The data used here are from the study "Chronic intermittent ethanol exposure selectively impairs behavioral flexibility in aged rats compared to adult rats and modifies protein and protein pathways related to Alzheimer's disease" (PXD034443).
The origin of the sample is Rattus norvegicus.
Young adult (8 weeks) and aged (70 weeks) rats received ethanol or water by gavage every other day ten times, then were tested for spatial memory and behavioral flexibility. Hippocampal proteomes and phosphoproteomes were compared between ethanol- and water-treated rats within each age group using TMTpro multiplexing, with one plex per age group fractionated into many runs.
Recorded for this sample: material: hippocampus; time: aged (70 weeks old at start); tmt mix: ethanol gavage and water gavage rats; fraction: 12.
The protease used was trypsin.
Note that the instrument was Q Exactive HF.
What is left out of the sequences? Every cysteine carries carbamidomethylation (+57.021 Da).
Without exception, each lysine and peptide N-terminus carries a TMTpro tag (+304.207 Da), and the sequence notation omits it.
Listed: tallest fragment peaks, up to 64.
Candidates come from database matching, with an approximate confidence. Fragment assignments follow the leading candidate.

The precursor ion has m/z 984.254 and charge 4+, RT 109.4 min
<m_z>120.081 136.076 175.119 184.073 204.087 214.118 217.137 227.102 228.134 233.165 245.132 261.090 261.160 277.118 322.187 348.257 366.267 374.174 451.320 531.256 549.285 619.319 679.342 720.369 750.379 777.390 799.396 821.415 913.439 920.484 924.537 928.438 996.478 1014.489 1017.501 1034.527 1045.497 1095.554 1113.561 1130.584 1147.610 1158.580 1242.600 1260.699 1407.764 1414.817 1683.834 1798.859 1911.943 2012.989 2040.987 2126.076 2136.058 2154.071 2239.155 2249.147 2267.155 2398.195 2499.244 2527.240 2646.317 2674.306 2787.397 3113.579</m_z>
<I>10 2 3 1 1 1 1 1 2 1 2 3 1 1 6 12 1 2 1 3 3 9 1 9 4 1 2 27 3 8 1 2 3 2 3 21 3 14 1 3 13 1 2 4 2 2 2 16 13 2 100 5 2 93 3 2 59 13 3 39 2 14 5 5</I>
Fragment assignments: 175.12: y1, 322.19: y2, 619.32: y5, 720.37: y6, 821.42: y7, 920.48: y8, 1034.53: y9, 1147.61: y10, 1260.70: y11, 1407.76: y12, 679.34: b3, 750.38: b4, 913.44: b5, 1014.49: b6, 1113.56: b7, 1242.60: b8, 1683.83: b12, 1798.86: b13, 1911.94: b14, 2040.99: b15, 2154.07: b16, 2267.16: b17, 2398.20: b18, 2527.24: b19, 2674.31: b20, 2787.40: b21, 3113.58: b24, 531.26: y4-17, 1017.50: y9-17, 1130.58: y10-17, 996.48: b6-18, 1095.55: b7-18, 2136.06: b16-18, 2249.15: b17-18, 2012.99: a15, 2126.08: a16, 2239.16: a17, 2499.24: a19, 2646.32: a20, 214.12: NV internal, 217.14: LM-28 internal, 227.10: PE internal, 228.13: LN internal, 233.17: FL-28 internal, 245.13: LM internal, 261.09: ME internal, 261.16: FL internal, 277.12: EF internal, 374.17: LME internal, 120.08: imm(F), 136.08: imm(Y)
First choice: ENMAYTVEGIRDDIEILMEFLLNVTTAPEFR, very high, 99%
PTMs: only the fixed ones | Chemical formula: C169[13C]7H278N40[15N]2O55S2 | Monoisotopic mass: 3932.9865 Da | Intensity explained: 95% | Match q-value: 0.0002 | Protein match: Cytochrome b-c1 complex subunit 2, mitochondrial (Uqcrc2, P32551) | Position in protein: 116-146 | Measured neutral mass: 3932.987 Da | Residues whose order the peaks leave open: E1-M3, G9-D12, A27-E29